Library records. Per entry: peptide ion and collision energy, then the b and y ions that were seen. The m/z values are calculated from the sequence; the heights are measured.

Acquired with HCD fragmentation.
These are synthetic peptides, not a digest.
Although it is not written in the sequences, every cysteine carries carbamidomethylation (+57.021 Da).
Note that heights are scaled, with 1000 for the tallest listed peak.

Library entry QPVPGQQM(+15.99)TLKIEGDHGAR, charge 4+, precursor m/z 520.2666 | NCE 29
175.12 ... 26 <y1>
220.62 ... 78 <y4++>
303.18 ... 78 <y3>
306.65 ... 52 <y6++>
325.19 ... 39 <b3>
371.17 ... 26 <y7++>
427.71 ... 65 <y8++>
440.24 ... 104 <y4>
448.56 ... 26 <y12+++>
491.25 ... 65 <y13+++>
491.76 ... 117 <y9++>
533.94 ... 26 <y14+++>
548.30 ... 52 <y10++>
552.94 ... 143 <y15+++>
585.29 ... 1000 <y16+++>
598.82 ... 78 <y11++>
612.28 ... 52 <y6>
618.32 ... 65 <y17+++>
672.34 ... 52 <y12++>
736.37 ... 39 <y13++>
741.33 ... 78 <y7>
828.91 ... 39 <y15++>
854.41 ... 52 <y8>
877.44 ... 13 <y16++>

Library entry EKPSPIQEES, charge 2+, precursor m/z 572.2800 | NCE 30
106.05 ... 457 <y1>
364.14 ... 286 <y3>
390.72 ... 257 <b7++>
702.33 ... 457 <y6>
780.43 ... 743 <b7>
886.42 ... 1000 <y8>
909.47 ... 428 <b8>

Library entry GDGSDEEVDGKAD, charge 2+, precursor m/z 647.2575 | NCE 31
134.04 ... 50 <y1>
173.06 ... 220 <b2>
205.08 ... 90 <y2>
230.08 ... 100 <b3>
317.11 ... 60 <b4>
333.18 ... 110 <y3>
390.20 ... 250 <y4>
432.14 ... 70 <b5>
505.23 ... 1000 <y5>
561.18 ... 40 <b6>
604.29 ... 460 <y6>
690.22 ... 90 <b7>
733.34 ... 190 <y7>
789.29 ... 70 <b8>
862.38 ... 160 <y8>
977.41 ... 180 <y9>
1064.44 ... 70 <y10>
1121.46 ... 90 <y11>

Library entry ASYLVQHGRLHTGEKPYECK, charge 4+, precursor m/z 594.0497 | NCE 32
147.11 ... 120 <y1>
159.08 ... 260 <b2>
307.14 ... 350 <y2>
322.14 ... 130 <b3>
348.65 ... 180 <y5++>
435.22 ... 90 <b4>
436.19 ... 50 <y3>
525.60 ... 60 <y13+++>
556.26 ... 80 <y9++>
571.28 ... 300 <y14+++>
613.97 ... 250 <y15+++>
624.79 ... 40 <y10++>
646.99 ... 890 <y16+++>
684.69 ... 1000 <y17+++>
696.30 ... 430 <y5>
739.04 ... 710 <y18+++>
759.38 ... 60 <y12++>
768.05 ... 410 <y19+++>
775.40 ... 110 <b14++>
787.89 ... 250 <y13++>
824.40 ... 100 <y6>
856.43 ... 380 <b8>
920.45 ... 170 <y15++>
969.98 ... 170 <y16++>
1010.46 ... 70 <y8>
1026.53 ... 30 <y17++>
1111.51 ... 40 <y9>

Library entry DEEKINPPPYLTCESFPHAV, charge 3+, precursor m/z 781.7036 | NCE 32
118.09 ... 20 <y1>
189.12 ... 30 <y2>
245.08 ... 290 <b2>
326.18 ... 330 <y3>
365.17 ... 80 <b6++>
374.12 ... 120 <b3>
413.70 ... 410 <b7++>
423.24 ... 1000 <y4>
462.23 ... 220 <b8++>
473.71 ... 70 <y8++>
502.21 ... 80 <b4>
510.75 ... 80 <b9++>
524.23 ... 40 <y9++>
570.30 ... 160 <y5>
592.29 ... 70 <b10++>
615.30 ... 180 <b5>
648.83 ... 20 <b11++>
657.34 ... 210 <y6>
699.35 ... 30 <b12++>
710.83 ... 40 <y12++>
729.34 ... 930 <b6>
759.36 ... 170 <y13++>
786.38 ... 170 <y7>
807.88 ... 100 <y14++>
826.39 ... 240 <b7>
923.45 ... 60 <b8>
946.41 ... 190 <y8>
1047.46 ... 270 <y9>
1160.54 ... 80 <y10>
1183.56 ... 150 <b10>
1296.65 ... 30 <b11>
1323.60 ... 30 <y11>
1420.66 ... 60 <y12>

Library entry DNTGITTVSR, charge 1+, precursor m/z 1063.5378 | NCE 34
175.12 ... 210 <y1>
230.08 ... 30 <b2>
262.15 ... 50 <y2>
331.12 ... 30 <b3>
361.22 ... 60 <y3>
388.15 ... 170 <b4>
462.27 ... 50 <y4>
501.23 ... 100 <b5>
563.31 ... 40 <y5>
602.28 ... 40 <b6>
676.40 ... 20 <y6>
703.33 ... 30 <b7>
733.42 ... 50 <y7>
802.39 ... 10 <b8>
834.47 ... 40 <y8>
948.51 ... 1000 <y9>

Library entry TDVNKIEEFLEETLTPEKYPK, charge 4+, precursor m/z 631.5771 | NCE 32
147.11 ... 50 <y1>
217.08 ... 520 <b2>
244.17 ... 320 <y2>
268.17 ... 30 <y4++>
316.15 ... 50 <b3>
381.21 ... 290 <y6++>
400.71 ... 20 <b7++>
407.23 ... 130 <y3>
430.19 ... 60 <b4>
431.74 ... 180 <y7++>
465.23 ... 50 <b8++>
483.26 ... 10 <y12+++>
488.28 ... 20 <y8++>
532.28 ... 20 <y13+++>
535.32 ... 120 <y4>
538.80 ... 120 <y9++>
558.29 ... 80 <b5>
595.31 ... 40 <b10++>
603.32 ... 180 <y10++>
659.83 ... 90 <b11++>
664.37 ... 40 <y5>
667.85 ... 330 <y11++>
671.37 ... 110 <b6>
698.71 ... 60 <y17+++>
724.39 ... 220 <y12++>
736.72 ... 80 <y18+++>
761.42 ... 1000 <y6>
769.74 ... 150 <y19+++>
774.88 ... 20 <b13++>
797.92 ... 110 <y13++>
800.41 ... 100 <b7>
808.08 ... 110 <y20+++>
862.47 ... 510 <y7>
926.96 ... 140 <y15++>
929.46 ... 210 <b8>
930.47 ... 110 <b16++>
975.55 ... 190 <y8>
983.51 ... 150 <y16++>
1047.55 ... 50 <y17++>
1104.58 ... 20 <y18++>
1189.61 ... 70 <b10>
1205.64 ... 90 <y10>
1334.68 ... 80 <y11>
1447.77 ... 30 <y12>

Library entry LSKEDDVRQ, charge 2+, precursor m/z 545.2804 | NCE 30
147.08 ... 70 <y1>
201.12 ... 110 <b2>
303.18 ... 60 <y2>
329.22 ... 60 <b3>
402.25 ... 680 <y3>
445.22 ... 1000 <y7++>
458.26 ... 130 <b4>
472.25 ... 90 <b8++>
488.74 ... 980 <y8++>
517.27 ... 140 <y4>
573.29 ... 50 <b5>
632.30 ... 360 <y5>
688.31 ... 230 <b6>
761.34 ... 780 <y6>
787.38 ... 20 <b7>
889.44 ... 210 <y7>
943.48 ... 30 <b8>
976.47 ... 120 <y8>

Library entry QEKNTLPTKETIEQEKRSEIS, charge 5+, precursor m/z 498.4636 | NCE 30
106.05 ... 110 <y1>
219.13 ... 30 <y2>
258.11 ... 20 <b2>
301.15 ... 40 <b5++>
326.17 ... 130 <y8+++>
357.69 ... 20 <b6++>
360.21 ... 20 <y6++>
488.76 ... 30 <y8++>
500.25 ... 10 <b4>
526.28 ... 30 <y13+++>
553.28 ... 50 <y9++>
559.96 ... 50 <y14+++>
585.31 ... 70 <b10++>
591.31 ... 40 <y5>
592.31 ... 1000 <y15+++>
601.29 ... 150 <b5>
609.82 ... 40 <y10++>
630.01 ... 30 <y16+++>
660.34 ... 70 <y11++>
714.38 ... 30 <b6>
719.40 ... 40 <y6>
724.86 ... 100 <y12++>
787.41 ... 10 <y20+++>
788.91 ... 190 <y13++>
839.44 ... 150 <y14++>
848.45 ... 30 <y7>
887.96 ... 20 <y15++>
976.51 ... 20 <y8>
1105.55 ... 20 <y9>

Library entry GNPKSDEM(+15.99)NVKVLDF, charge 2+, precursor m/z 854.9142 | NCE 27
166.09 ... 60 <y1>
172.07 ... 60 <b2>
281.11 ... 130 <y2>
394.20 ... 50 <y3>
397.22 ... 50 <b4>
484.25 ... 100 <b5>
493.27 ... 60 <y4>
495.20 ... 60 <b9++>
544.74 ... 60 <b10++>
599.28 ... 60 <b6>
608.78 ... 100 <b11++>
621.36 ... 270 <y5>
658.32 ... 860 <b12++>
714.86 ... 520 <b13++>
769.38 ... 1000 <y13++>
772.37 ... 750 <b14++>
834.47 ... 60 <y7>
981.51 ... 60 <y8>
989.40 ... 50 <b9>
1088.47 ... 340 <b10>
1110.55 ... 70 <y9>
1216.56 ... 90 <b11>
1225.58 ... 50 <y10>
1312.61 ... 150 <y11>
1315.63 ... 70 <b12>

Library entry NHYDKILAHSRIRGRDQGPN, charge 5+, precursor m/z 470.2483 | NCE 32
133.06 ... 40 <y1>
230.11 ... 40 <y2>
252.11 ... 240 <b2>
287.14 ... 10 <y3>
386.19 ... 20 <b6++>
415.17 ... 80 <b3>
419.23 ... 10 <y11+++>
464.91 ... 40 <y12+++>
483.60 ... 30 <b12+++>
488.59 ... 240 <y13+++>
526.29 ... 1000 <y14+++>
530.20 ... 110 <b4>
563.98 ... 280 <y15+++>
606.67 ... 40 <b15+++>
628.33 ... 10 <y11++>
645.01 ... 30 <b16+++>
658.29 ... 60 <b5>
699.38 ... 20 <y18+++>
732.38 ... 20 <y13++>

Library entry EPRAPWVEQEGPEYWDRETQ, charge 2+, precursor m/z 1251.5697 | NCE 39
147.08 ... 130 <y1>
227.10 ... 190 <b2>
248.12 ... 100 <y2>
383.20 ... 420 <b3>
454.24 ... 120 <b4>
533.27 ... 1000 <y4>
640.31 ... 60 <b11++>
648.29 ... 100 <y5>
688.83 ... 30 <b12++>
737.37 ... 50 <b6>
834.37 ... 100 <y6>
836.44 ... 230 <b7>
965.48 ... 130 <b8>
997.44 ... 250 <y7>
1024.95 ... 20 <y16++>
1060.47 ... 20 <y17++>
1063.49 ... 50 <b17++>
1093.54 ... 200 <b9>
1126.48 ... 20 <y8>
1138.52 ... 30 <y18++>
1178.54 ... 190 <b19++>
1187.05 ... 810 <y19++>
1222.59 ... 120 <b10>
1223.53 ... 130 <y9>
1279.61 ... 90 <b11>
1280.55 ... 450 <y10>
1376.66 ... 180 <b12>
1409.60 ... 140 <y11>
1505.70 ... 90 <b13>
1537.66 ... 130 <y12>
1666.70 ... 130 <y13>
1668.77 ... 20 <b14>
1765.77 ... 70 <y14>
1951.85 ... 50 <y15>
1969.87 ... 50 <b16>

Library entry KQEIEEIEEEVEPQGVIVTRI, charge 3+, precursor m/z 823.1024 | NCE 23
288.20 ... 40 <y2>
386.20 ... 10 <b3>
389.25 ... 90 <y3>
488.32 ... 150 <y4>
491.81 ... 1000 <y9++>
499.29 ... 50 <b4>
500.25 ... 30 <b8++>
556.33 ... 60 <y10++>
564.77 ... 80 <b9++>
601.40 ... 210 <y5>
605.86 ... 20 <y11++>
628.33 ... 50 <b5>
629.30 ... 310 <b10++>
678.83 ... 130 <b11++>
700.47 ... 30 <y6>
743.35 ... 110 <b12++>
757.37 ... 50 <b6>
757.49 ... 150 <y7>
791.88 ... 20 <b13++>
855.91 ... 10 <b14++>
870.46 ... 130 <b7>
884.42 ... 40 <b15++>
885.55 ... 40 <y8>
933.95 ... 40 <b16++>
982.60 ... 760 <y9>
990.49 ... 20 <b17++>
999.50 ... 80 <b8>
1111.65 ... 150 <y10>
1128.54 ... 60 <b9>
1210.72 ... 30 <y11>
1257.58 ... 130 <b10>
1356.65 ... 50 <b11>
1485.70 ... 90 <b12>